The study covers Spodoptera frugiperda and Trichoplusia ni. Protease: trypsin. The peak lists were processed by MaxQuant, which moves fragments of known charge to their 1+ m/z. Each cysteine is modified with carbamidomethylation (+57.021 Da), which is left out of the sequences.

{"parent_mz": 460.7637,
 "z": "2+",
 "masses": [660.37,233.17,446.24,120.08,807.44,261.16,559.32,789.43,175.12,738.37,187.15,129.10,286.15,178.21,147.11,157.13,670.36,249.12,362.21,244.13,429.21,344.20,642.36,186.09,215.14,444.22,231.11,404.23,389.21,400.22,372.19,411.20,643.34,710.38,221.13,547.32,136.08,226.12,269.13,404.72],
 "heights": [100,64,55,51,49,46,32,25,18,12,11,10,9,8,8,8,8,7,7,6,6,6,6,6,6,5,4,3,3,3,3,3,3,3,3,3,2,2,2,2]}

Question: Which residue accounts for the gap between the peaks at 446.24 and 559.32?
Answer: The spacing of 113.08 matches leucine or isoleucine (L/I), whose residue mass is 113.08.

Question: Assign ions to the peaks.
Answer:
147.11 y1
389.21 y3
446.24 y4
559.32 y5
807.44 y7
404.23 y7^2
261.16 b2
362.21 b3
660.37 b6
129.10 y1-18
244.13 y2-17
372.19 y3-17
429.21 y4-17
789.43 y7-18
344.20 b3-18
642.36 b6-18
643.34 b6-17
233.17 a2
186.09 internal-GQ
187.15 internal-TL-28
215.14 internal-TL
221.13 internal-FT-28
231.11 internal-FT-18
249.12 internal-FT
400.22 internal-TLGQ
120.08 imm F

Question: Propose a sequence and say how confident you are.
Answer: IFTLGQNK (0.99)

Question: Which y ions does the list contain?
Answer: y1, y3, y4, y5 and y7.